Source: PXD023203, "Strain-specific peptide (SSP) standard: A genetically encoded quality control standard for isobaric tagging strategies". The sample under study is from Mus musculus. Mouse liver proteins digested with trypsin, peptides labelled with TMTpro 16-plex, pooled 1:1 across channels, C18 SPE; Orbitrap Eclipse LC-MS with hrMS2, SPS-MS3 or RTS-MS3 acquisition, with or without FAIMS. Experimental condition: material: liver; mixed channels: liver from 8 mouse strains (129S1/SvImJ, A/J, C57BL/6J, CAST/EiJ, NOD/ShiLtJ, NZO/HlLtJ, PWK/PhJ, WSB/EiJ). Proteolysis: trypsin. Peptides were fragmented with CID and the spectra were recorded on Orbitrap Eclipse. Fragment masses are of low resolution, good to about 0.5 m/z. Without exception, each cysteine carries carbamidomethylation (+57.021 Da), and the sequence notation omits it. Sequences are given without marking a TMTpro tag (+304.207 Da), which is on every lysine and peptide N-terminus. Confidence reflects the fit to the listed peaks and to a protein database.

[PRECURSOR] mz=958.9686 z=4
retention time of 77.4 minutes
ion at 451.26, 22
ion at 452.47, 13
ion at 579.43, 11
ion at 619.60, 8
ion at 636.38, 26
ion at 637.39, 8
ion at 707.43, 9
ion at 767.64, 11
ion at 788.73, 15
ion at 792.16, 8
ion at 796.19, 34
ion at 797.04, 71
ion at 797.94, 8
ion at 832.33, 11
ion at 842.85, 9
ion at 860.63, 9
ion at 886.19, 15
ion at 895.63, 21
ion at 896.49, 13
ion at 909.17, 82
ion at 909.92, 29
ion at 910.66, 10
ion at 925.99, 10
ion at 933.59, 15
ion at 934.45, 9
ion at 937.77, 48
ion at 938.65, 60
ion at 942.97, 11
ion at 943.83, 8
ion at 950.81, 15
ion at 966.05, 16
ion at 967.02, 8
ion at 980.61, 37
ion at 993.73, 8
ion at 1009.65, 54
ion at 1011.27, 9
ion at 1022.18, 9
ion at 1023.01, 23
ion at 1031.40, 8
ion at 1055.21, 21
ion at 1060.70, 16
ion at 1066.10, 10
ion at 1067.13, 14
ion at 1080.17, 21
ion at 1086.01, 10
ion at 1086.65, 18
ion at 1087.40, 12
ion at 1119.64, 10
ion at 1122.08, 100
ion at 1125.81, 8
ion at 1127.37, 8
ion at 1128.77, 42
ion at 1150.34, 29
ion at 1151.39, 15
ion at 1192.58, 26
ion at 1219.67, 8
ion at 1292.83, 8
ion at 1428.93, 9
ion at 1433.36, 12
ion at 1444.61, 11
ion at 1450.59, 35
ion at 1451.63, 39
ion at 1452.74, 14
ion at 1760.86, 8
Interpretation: EETGTEPADSEPLELGGPGAGPEQEEQSAGQK 0.90
Modified residues: only the fixed ones
Elemental formula: C148[13C]14H256N38[15N]4O64
Theoretical neutral mass: 3831.8420 Da
Explained intensity: 34%
Cleavages seen: 13 of 31
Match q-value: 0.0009
Taxon: Mus musculus
Measured neutral mass: 3831.845 Da
Matched peaks:
y1 451.26
y2 579.43
y3 636.38
y3 M+1 637.39
y4 707.43
y14²⁺ 860.63
y15²⁺ 909.17
y16²⁺ 937.77
y17²⁺ 966.05
b16²⁺ 980.61
y18²⁺ 1023.01
b19²⁺ 1086.01
b8 1119.64
b21²⁺ 1150.34
y21²⁺ 1192.58
b11 1450.59
b11 M+1 1451.63